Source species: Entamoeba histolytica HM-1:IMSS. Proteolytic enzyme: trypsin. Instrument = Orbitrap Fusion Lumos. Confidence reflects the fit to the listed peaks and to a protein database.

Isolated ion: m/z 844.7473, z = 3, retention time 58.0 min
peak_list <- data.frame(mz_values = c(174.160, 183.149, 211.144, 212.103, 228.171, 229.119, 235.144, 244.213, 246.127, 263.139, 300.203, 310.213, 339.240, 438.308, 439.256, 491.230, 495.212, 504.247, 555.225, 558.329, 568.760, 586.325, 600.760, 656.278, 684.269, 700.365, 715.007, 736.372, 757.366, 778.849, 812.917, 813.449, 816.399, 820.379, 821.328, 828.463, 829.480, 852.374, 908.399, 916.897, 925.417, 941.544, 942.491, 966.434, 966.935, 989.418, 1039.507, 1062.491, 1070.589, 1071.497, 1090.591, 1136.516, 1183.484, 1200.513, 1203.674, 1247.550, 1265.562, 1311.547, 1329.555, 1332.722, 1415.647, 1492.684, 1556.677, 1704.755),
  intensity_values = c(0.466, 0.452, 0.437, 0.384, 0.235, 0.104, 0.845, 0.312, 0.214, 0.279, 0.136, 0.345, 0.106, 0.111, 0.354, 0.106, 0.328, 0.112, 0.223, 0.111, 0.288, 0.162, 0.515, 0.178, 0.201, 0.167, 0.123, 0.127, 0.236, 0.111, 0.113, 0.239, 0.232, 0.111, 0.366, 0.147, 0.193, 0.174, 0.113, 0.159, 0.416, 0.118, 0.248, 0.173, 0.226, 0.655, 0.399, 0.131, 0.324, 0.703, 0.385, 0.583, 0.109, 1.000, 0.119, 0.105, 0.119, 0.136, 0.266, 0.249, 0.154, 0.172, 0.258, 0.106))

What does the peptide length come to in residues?
22 amino acid residues.

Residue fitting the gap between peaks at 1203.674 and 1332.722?
The two peaks differ by 129.048; this matches glutamate (E), residue mass 129.043.

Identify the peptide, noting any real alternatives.
YVKPIVEFGGIEPNPAHETC(cam)M(ox)K
How sure: 0.99

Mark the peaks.
183.149 = internal PI-CO | 211.144 = internal PI | 212.103 = internal PN | 228.171 = internal VK | 229.119 = internal VE | 235.144 = a(2) | 263.139 = b(2) | 310.213 = internal PIV | 339.240 = internal KPI | 438.308 = internal VKPI | 439.256 = internal PIVE | 491.230 = y(4)-CH4SO | 495.212 = y(8)²⁺ | 555.225 = y(4) | 568.760 = y(10)-CH4SO²⁺ | 586.325 = internal PIVEF | 600.760 = y(10)²⁺ | 656.278 = y(11)-H2O²⁺ | 684.269 = y(5) | 757.366 = y(20)³⁺ | 778.849 = y(14)²⁺ | 820.379 = y(15)-CH4SO²⁺ | 821.328 = y(6) | 829.480 = b(7) | 852.374 = y(15)²⁺ | 916.897 = y(16)²⁺ | 925.417 = y(8)-CH4SO | 966.434 = y(17)²⁺ | 966.935 = y(17)²⁺ iso1 | 989.418 = y(8) | 1039.507 = y(19)-CH4SO²⁺ | 1062.491 = y(19)-H2O²⁺ | 1071.497 = y(19)²⁺ | 1090.591 = b(10) | 1136.516 = y(10)-CH4SO | 1183.484 = y(10)-NH3 | 1200.513 = y(10) | 1203.674 = b(11) | 1265.562 = y(11)-CH4SO | 1311.547 = y(11)-H2O | 1329.555 = y(11) | 1332.722 = b(12) | 1492.684 = y(14)-CH4SO | 1556.677 = y(14)